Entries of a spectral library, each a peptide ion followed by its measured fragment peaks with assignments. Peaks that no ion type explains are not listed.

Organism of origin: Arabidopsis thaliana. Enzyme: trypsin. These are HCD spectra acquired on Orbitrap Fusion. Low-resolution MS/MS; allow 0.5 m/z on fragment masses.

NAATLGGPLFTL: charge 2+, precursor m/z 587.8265
215.2	151	y2-H2O
229.1	148	a3
233.2	999	y2
240.1	142	b3-NH3
257.1	263	b3
340.2	297	b4-H2O
358.2	268	b4
362.2	182	y3-H2O
380.2	148	y3
453.2	219	b5-H2O
567.3	128	b7-H2O
568.3	145	b7-NH3
590.3	183	y5
686.3	276	y7-H2O
777.4	142	b9-H2O
795.4	119	b9
925.5	121	b10-NH3
ID confidence: 0.99

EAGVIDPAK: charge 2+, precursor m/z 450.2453
218.1	100	y2
240.1	31	b3-H2O
258.2	46	b3
315.2	999	y3
329.2	31	a4
339.3	68	b4-H2O
412.2	33	y4-H2O
430.3	235	y4
431.3	64	y4 isotope
543.3	343	y5
699.4	202	y7
700.4	89	y7 isotope
770.4	45	y8
ID confidence: 0.99